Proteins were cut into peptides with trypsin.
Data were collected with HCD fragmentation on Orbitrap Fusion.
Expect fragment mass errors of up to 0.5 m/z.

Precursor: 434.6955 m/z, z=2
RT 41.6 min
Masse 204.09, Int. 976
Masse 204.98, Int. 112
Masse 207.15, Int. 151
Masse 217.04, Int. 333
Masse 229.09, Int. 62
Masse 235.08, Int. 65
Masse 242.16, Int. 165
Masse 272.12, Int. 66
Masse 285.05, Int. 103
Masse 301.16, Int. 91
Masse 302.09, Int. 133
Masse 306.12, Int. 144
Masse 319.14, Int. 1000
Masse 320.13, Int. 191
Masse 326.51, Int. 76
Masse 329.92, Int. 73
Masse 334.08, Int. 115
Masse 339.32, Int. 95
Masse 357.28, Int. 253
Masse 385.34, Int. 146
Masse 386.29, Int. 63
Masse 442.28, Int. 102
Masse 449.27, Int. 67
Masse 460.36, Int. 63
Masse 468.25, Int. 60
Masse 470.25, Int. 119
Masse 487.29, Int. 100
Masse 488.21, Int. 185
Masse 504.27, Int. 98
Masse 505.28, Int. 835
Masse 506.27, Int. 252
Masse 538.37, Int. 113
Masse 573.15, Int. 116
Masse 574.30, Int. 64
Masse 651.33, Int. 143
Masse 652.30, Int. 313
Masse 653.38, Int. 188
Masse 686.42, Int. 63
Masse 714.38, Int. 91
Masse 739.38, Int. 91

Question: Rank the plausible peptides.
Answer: ESFWDGK
Match confidence: 99%

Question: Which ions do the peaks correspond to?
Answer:
319.14  y3
204.09  y2
505.28  y4
217.04  b2
652.30  y5
506.27  y4 isotope
488.21  y4-NH3
302.09  y3-NH3
301.16  y3-H2O
739.38  y6

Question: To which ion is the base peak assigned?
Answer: Ion y3 is the peak at m/z 319.14: the last 3 residues (DGK), charge 1+.